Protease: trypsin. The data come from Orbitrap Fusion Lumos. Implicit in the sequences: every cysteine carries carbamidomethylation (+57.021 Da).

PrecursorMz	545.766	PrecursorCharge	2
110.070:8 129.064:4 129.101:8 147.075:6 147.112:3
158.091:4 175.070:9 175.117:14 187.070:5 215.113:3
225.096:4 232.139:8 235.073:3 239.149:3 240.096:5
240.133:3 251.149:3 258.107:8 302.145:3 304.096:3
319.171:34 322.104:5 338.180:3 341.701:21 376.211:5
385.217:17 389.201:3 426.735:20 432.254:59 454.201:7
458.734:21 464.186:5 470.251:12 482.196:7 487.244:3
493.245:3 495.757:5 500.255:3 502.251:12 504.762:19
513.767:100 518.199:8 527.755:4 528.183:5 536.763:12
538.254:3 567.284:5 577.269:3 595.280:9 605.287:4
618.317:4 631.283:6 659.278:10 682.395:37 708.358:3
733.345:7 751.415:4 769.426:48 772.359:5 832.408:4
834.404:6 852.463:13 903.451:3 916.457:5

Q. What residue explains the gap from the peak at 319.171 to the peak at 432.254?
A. With a residue mass of 113.084, leucine or isoleucine (L/I) matches the gap of 113.083.

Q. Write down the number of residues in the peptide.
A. The peptide has 10 residues.

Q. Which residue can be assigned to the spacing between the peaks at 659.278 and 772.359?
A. Observed difference: 113.081. Matching residue: leucine or isoleucine (L/I). Residue mass: 113.084.

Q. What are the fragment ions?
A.
175.117 → y1
232.139 → y2
319.171 → y3
432.254 → y4
682.395 → y6
341.701 → y6++
769.426 → y7
385.217 → y7++
916.457 → y8
458.734 → y8++
502.251 → y9++
175.070 → b2
322.104 → b3
659.278 → b6
772.359 → b7
158.091 → y1-NH3
215.113 → y2-NH3
302.145 → y3-NH3
751.415 → y7-H2O
376.211 → y7-H2O++
852.463 → y8-CH4SO
426.735 → y8-CH4SO++
470.251 → y9-CH4SO++
493.245 → y9-H2O++
304.096 → b3-H2O
482.196 → b5-CH4SO
528.183 → b5-H2O
595.280 → b6-CH4SO
708.358 → b7-CH4SO
147.075 → a2
631.283 → a6
513.767 → precursor-CH4SO++
536.763 → precursor-H2O++
225.096 → internal SH
235.073 → internal SM[+15.9949]
251.149 → internal HL
338.180 → internal SHL
110.070 → imm(H)

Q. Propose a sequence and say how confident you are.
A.
1) SSM[+15.9949]SHLLSGR, 99%
Likely also present: DAAVQTAEER [z=2] - b2 187.070, b3 258.107, y5 605.287, y6 733.345, y7 832.408, y8 903.451